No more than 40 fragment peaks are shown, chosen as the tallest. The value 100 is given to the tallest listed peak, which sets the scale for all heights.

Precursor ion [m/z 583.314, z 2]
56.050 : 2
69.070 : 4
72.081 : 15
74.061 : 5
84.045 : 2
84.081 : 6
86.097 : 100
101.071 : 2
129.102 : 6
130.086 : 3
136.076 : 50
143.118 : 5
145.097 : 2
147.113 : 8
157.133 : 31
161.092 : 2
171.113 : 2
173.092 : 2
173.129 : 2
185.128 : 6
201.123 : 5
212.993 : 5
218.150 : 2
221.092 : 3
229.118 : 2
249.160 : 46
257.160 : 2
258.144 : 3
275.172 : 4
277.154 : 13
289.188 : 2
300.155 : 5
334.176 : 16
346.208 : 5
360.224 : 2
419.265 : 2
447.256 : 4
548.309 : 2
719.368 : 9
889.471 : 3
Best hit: IYGIGNTTAQK (prob. 0.99)
Modified residues: none
Elemental formula: C51H84N14O17
Intensity explained: 78%
Cleavages seen: 8 of 10
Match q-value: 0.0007
Source protein: Small ribosomal subunit protein uS13 (rpsM, A0A3F3HFI0)
Measured neutral mass: 1164.613 Da
Specificity: one end was not made by the enzyme
Residues the ladder does not order: I1-Y2, G5-N6
Labelled peaks:
86.10: immonium L/I
136.08: immonium Y
249.16: a(2)
334.18: b(3)
277.15: b(2)
719.37: b(7)
147.11: y(1)
129.10: y(1)-H2O
84.08: immonium K-NH3
143.12: internal GI-CO
74.06: immonium T
346.21: y(3)
447.26: b(4)
275.17: y(2)
221.09: internal YG
130.09: y(1)-NH3
889.47: y(9)
258.14: y(2)-NH3
101.07: immonium Q
257.16: y(2)-H2O
173.09: internal TA
548.31: y(5)
419.27: a(4)
145.10: internal TA-CO
84.05: immonium Q-NH3
171.11: internal GI

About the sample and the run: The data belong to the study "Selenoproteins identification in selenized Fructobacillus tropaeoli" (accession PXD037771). Taxon: Fructobacillus tropaeoli. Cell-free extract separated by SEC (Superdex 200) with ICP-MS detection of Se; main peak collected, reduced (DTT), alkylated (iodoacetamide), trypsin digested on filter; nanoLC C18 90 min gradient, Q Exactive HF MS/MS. Sample conditions: strain: CRL 2034; material: cell-free extract; medium: MRSf; time: 24 h growth; extract: size-exclusion chromatography selenium peak fraction, trypsin digest. Digestion protease: trypsin. Acquisition: HCD on Q Exactive HF.